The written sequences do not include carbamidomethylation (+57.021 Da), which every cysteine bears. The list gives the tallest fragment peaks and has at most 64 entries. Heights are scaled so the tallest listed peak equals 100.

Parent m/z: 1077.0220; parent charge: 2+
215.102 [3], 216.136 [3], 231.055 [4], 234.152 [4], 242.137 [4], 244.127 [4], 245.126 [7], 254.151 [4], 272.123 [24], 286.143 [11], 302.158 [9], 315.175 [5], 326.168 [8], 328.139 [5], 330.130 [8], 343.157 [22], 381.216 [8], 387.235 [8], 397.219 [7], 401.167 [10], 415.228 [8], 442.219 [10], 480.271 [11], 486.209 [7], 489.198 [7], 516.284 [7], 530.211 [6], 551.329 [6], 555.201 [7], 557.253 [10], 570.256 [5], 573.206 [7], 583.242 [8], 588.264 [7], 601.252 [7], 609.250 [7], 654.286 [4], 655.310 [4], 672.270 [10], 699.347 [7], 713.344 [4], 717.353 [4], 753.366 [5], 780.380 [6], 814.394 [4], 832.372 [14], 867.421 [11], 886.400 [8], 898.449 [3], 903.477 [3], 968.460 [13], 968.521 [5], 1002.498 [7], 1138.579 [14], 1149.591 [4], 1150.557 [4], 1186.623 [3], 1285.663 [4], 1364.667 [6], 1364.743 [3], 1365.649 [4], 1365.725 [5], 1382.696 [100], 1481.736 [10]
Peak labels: 381.216 (y(3) +FSK), 551.329 (y(5) +AV), 780.380 (y(7) +ND), 867.421 (y(8) +S), 968.460 (y(9) +T), 1138.579 (y(11) +GI), 1285.663 (y(12) +F), 1382.696 (y(13) +P), 1481.736 (y(14) +V), 272.123 (b(3) +AAE), 343.157 (b(4) +A), 557.253 (b(6) +VD), 216.136 (y(2)-H2O), 1364.667 (y(13)-H2O), 1365.649 (y(13)-NH3), 244.127 (a(3)), 215.102 (internal VD), 245.126 (internal PF), 330.130 (internal VDD), 401.167 (internal AVDD), 516.284 (internal PFGIT)
Interpretation: AAEAVDDVPFGITSNDAVFSK - 99%
Molecular formula: C95H145N23O34
Monoisotopic mass: 2152.0324 Da
Explained intensity: 51%
Bonds covered: 12 of 20
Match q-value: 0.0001

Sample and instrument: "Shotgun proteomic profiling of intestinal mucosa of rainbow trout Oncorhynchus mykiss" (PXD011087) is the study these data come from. The sample analysed here came from Oncorhynchus mykiss. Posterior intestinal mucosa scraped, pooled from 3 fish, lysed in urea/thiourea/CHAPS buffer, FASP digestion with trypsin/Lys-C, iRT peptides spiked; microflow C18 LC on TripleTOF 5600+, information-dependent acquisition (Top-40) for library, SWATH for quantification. Conditions of this sample: material: posterior intestinal mucosa; treatment: Yersinia ruckeri biotype 1 (CSF007-82) bath exposure; time: 3 days post exposure; extract: FASP tryptic digest. Digested with trypsin. These spectra were measured on TripleTOF 5600.